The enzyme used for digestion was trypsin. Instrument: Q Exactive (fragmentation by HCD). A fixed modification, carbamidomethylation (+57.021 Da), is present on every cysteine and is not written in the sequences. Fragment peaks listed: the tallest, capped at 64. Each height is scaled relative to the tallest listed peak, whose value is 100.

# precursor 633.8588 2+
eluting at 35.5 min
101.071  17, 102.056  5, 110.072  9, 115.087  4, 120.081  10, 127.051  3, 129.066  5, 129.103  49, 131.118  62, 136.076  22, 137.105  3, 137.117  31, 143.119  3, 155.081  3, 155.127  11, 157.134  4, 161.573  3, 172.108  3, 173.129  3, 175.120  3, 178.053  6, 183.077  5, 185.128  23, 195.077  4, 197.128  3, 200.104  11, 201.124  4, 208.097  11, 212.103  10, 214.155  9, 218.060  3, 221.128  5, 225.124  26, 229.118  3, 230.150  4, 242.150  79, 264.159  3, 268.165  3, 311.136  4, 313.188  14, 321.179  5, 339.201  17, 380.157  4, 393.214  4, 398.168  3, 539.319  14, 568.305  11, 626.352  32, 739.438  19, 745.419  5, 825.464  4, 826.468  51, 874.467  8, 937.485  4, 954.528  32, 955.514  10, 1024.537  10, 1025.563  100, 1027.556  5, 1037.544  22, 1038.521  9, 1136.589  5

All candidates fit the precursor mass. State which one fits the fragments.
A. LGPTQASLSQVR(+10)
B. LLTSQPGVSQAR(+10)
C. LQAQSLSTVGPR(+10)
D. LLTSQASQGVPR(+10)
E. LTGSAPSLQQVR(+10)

C (LQAQSLSTVGPR(+10)). Match counts for b and y ions: 3 for A, 1 for B, 10 for C, 1 for D and 1 for E.

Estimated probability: 99%
Peak annotations:
- 185.128: y1
- 339.201: y3
- 539.319: y5
- 626.352: y6
- 739.438: y7
- 826.468: y8
- 954.528: y9
- 1025.563: y10
- 242.150: b2
- 313.188: b3
- 1136.589: y11-NH3
- 568.305: y11-H2O++
- 225.124: b2-NH3
- 214.155: a2
- 155.081: GP internal
- 172.108: QA-CO internal
- 173.129: SL-CO internal
- 200.104: QA internal
- 201.124: SL internal
- 101.071: immonium Q